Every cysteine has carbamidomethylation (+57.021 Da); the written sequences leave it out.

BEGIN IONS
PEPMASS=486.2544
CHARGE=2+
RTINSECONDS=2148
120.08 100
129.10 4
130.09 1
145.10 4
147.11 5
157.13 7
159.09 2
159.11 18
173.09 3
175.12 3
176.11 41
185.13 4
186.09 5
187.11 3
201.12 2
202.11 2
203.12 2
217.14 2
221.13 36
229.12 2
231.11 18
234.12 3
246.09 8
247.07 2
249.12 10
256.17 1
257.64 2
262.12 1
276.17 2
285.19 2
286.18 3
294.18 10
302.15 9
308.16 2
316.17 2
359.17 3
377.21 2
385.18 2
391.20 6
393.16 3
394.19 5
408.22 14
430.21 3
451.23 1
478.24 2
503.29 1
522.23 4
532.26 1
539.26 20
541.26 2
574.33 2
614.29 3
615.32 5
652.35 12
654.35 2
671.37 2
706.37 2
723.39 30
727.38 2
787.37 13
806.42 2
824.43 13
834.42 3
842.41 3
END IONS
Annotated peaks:
- 120.08: imm F
- 129.10: y1-18
- 130.09: y1-17
- 145.10: internal TA-28
- 147.11: y1
- 157.13: internal AI-28
- 173.09: internal TA
- 185.13: internal AI
- 221.13: a2
- 231.11: b2-18
- 234.12: internal NF-28
- 246.09: internal MN
- 249.12: b2
- 262.12: internal NF
- 276.17: y2-18
- 286.18: internal TAI
- 294.18: y2
- 302.15: b3-18
- 316.17: internal AIM
- 359.17: internal IMN
- 391.20: y3-17
- 393.16: internal MNF
- 408.22: y3
- 430.21: internal AIMN
- 522.23: y4-17
- 539.26: y4
- 652.35: y5
- 706.37: y6-17
- 723.39: y6
- 806.42: y7-18
- 824.43: y7
ID: FTAIMNFK
P(correct): 99%
Mods: none | Molecular formula: C46H70N10O11S | Precursor mass error: -0.4 ppm | Bonds covered: 7 of 7 | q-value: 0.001 | Protein match: Elongation factor 2 (EFT1, P32324) | Position in protein: 285-292 | Taxon: Saccharomyces cerevisiae | Precursor neutral mass: 970.494 Da | Residues whose order the peaks leave open: none

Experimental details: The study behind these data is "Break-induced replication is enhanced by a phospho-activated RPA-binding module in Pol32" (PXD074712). Species listed for the study: Escherichia coli and Saccharomyces cerevisiae. Cleaved with trypsin. Mass spectrometer Orbitrap Exploris 480, fragmentation HCD.